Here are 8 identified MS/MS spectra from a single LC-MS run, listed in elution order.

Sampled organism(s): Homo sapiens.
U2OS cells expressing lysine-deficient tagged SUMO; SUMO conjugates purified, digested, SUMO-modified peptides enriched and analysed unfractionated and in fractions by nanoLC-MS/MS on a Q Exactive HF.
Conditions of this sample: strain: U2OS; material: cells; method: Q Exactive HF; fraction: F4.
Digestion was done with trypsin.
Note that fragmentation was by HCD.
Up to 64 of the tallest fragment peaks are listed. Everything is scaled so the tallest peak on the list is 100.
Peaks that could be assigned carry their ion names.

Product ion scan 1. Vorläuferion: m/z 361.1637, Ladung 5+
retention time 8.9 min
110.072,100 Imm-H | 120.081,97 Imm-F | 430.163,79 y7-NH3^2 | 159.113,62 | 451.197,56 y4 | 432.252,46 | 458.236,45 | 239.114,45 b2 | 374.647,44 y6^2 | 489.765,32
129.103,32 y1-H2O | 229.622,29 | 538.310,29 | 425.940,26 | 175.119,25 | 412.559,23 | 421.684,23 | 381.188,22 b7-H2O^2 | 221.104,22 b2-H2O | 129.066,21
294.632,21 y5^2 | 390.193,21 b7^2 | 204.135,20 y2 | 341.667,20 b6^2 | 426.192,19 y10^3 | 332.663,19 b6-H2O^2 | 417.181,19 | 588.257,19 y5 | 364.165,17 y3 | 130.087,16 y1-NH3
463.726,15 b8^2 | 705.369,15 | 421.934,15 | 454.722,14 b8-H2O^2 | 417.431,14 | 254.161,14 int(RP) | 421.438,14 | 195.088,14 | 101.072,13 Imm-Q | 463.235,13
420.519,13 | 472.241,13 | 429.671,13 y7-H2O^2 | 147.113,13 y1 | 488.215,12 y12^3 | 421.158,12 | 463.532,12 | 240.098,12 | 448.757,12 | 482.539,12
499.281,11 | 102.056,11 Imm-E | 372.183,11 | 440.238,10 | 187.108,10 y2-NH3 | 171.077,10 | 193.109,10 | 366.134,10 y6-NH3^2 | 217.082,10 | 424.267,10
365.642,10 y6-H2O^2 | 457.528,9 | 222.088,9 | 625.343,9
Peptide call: THTGERPFQC[Carbamidomethyl]HSC[Carbamidomethyl]GK
Conf.: 99%

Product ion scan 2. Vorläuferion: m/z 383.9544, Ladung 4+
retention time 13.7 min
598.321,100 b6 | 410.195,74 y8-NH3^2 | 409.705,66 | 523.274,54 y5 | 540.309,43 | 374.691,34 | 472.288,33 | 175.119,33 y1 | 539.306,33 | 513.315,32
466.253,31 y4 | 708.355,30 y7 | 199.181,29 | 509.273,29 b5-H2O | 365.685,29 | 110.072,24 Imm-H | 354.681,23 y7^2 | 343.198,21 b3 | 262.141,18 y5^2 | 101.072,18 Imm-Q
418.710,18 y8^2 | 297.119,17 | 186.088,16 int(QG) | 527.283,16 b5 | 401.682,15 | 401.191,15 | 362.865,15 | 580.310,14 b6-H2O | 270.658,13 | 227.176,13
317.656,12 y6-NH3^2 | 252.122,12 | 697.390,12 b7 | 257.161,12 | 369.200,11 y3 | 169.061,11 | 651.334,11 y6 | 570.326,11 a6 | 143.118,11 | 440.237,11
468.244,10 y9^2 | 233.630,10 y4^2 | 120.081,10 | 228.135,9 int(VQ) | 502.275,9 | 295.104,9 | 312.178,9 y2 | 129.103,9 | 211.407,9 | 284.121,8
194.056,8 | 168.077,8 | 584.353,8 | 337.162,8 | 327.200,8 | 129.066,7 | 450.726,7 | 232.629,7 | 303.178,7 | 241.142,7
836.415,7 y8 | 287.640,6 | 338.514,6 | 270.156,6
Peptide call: KVDPSAVQGQGPGHR
Conf.: 99%

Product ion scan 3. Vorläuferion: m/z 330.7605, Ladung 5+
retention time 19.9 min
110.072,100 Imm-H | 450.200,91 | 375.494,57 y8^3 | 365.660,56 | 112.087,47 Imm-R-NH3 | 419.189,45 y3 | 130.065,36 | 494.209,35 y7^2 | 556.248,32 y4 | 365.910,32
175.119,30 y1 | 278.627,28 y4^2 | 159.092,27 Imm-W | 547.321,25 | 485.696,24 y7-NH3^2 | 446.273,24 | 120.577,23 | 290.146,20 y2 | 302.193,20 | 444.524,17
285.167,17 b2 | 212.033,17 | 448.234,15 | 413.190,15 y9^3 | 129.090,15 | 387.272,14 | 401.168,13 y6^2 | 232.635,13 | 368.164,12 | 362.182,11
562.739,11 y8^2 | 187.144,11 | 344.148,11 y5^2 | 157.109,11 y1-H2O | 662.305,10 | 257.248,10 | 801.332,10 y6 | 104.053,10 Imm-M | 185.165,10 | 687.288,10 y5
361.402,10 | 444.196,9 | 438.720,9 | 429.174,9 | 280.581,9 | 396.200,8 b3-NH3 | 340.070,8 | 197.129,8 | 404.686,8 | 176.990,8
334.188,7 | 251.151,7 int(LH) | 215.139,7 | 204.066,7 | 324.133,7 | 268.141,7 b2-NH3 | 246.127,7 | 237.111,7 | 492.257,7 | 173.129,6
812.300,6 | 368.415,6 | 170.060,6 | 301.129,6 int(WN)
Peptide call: RQQLHWNMHEDR
Conf.: 99%

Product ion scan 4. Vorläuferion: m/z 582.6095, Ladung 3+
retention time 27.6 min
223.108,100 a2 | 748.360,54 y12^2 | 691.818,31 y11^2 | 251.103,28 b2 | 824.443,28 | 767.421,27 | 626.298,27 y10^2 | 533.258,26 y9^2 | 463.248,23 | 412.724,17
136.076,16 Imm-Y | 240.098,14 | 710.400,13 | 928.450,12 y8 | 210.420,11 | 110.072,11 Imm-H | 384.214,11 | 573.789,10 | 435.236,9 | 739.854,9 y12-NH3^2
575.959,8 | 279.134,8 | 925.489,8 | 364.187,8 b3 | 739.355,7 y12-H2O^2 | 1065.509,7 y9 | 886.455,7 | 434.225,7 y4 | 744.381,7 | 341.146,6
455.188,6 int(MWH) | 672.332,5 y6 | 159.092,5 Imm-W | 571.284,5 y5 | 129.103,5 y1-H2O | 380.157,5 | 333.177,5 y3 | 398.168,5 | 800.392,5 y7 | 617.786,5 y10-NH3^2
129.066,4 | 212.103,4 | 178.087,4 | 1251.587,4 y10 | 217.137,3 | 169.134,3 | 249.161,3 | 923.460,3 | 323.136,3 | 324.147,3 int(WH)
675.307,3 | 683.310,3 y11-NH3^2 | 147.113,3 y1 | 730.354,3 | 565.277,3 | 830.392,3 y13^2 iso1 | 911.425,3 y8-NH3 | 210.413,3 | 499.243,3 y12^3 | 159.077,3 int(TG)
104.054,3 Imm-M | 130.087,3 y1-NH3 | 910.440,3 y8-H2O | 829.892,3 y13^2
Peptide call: SYLMWHQQTHTGEK
Conf.: 99%

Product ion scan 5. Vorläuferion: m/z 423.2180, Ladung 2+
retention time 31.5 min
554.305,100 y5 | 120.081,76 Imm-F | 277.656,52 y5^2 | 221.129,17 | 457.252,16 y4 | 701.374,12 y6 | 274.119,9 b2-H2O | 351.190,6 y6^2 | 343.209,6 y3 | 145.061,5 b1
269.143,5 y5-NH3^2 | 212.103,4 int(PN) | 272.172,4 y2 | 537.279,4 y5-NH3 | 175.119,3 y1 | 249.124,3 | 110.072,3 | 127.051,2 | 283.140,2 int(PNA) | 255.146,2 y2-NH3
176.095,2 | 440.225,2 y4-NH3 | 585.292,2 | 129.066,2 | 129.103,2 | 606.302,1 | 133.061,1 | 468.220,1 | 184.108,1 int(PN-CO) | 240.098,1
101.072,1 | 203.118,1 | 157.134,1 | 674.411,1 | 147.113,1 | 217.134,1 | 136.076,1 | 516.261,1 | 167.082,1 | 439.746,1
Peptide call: [Carbamyl]-TFPNAPR
Conf.: 99%

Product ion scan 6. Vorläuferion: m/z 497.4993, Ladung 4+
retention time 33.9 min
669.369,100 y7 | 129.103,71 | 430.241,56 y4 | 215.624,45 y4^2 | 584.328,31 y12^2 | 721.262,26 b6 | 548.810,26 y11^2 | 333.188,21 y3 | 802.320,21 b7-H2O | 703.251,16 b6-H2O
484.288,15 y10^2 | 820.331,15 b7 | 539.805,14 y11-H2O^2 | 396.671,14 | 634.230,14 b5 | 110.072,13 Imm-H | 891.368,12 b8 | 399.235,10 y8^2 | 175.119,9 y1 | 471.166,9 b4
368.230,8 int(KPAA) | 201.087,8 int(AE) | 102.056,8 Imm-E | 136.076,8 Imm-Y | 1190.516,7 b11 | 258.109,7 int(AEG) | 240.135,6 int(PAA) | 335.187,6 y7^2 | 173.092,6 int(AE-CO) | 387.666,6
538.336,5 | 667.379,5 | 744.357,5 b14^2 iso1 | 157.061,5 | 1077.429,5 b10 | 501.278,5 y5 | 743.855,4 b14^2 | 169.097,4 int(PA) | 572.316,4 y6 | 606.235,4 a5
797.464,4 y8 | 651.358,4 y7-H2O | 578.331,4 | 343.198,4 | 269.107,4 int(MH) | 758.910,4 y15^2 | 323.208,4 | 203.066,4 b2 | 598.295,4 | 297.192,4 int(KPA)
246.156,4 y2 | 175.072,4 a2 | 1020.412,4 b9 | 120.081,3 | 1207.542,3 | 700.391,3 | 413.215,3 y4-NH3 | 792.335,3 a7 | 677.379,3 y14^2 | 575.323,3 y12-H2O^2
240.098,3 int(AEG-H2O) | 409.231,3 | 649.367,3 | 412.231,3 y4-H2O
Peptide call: SDMHYSVAEGLKPAAPSAR
Conf.: 99%

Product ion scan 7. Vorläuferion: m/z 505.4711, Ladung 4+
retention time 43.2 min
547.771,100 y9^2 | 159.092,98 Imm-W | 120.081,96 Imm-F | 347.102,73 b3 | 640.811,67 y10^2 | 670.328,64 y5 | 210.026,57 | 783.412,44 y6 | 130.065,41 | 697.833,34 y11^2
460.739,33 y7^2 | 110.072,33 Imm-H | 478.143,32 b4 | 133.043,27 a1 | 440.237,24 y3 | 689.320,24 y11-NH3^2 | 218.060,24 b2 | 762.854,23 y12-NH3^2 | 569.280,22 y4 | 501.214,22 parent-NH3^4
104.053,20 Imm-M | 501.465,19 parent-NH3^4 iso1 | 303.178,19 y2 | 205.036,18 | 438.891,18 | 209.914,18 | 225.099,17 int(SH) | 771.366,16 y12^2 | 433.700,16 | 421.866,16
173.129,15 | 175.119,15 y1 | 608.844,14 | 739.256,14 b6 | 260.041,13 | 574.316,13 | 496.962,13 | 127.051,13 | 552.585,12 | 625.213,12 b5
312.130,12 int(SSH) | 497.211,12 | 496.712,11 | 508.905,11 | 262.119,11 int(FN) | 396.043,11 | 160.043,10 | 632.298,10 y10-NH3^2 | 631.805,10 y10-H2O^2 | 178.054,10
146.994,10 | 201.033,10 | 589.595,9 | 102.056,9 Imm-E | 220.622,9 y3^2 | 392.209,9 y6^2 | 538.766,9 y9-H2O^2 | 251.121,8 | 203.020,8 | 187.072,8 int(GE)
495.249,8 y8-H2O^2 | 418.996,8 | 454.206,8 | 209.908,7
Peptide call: C[Carbamidomethyl]GEMFNWSSHLTEHQR
Conf.: 99%

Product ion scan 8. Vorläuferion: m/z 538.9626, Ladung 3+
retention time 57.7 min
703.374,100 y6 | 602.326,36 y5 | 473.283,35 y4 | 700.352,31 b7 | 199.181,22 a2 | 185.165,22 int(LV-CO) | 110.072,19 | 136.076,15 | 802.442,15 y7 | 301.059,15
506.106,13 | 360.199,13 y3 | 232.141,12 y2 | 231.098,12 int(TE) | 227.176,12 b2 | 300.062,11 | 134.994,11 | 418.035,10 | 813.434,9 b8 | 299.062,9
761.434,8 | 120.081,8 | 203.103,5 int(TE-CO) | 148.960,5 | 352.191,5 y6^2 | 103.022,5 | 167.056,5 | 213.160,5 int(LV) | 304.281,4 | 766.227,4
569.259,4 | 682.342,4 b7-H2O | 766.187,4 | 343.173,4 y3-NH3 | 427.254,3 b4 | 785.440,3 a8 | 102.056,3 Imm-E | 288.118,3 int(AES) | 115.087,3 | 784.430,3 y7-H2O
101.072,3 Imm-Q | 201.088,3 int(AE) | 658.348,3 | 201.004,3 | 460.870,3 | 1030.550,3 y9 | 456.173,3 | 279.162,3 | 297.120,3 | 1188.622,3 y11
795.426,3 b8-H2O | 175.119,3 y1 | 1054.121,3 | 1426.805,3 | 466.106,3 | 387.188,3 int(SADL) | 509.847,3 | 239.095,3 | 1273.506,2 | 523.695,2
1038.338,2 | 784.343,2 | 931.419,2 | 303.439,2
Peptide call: LLAESADLVTELQGR
Conf.: 99%